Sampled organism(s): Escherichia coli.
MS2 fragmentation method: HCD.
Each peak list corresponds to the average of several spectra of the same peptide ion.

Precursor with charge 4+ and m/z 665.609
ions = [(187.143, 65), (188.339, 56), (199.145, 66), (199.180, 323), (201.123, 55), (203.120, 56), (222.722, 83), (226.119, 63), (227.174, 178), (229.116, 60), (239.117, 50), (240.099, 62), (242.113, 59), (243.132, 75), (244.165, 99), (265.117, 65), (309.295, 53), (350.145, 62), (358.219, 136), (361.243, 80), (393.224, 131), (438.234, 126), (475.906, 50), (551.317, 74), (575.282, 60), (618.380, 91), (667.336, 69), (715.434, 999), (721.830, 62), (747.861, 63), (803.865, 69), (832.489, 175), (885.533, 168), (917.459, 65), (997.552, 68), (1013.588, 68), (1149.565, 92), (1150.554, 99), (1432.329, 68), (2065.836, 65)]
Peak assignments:
y3: 361.243
y6: 618.380
y7: 715.434
y7^2: 358.219
y9: 885.533
y10: 1013.588
b2: 227.174
b9: 1149.565
b9^2: 575.282
b11^2: 667.336
a2: 199.180
int(PSG): 242.113
int(EI): 243.132
b9 iso1: 1150.554
Peptide call: LLYEMVDREIANAQQGLPSGITLK
Chance of being right: 0.90
Calculated monoisotopic mass: 2658.4051 Da | Residues whose order the peaks leave open: Y3-E9, I10-A11, N12-Q14, G16-L17, S19-I21, T22-K24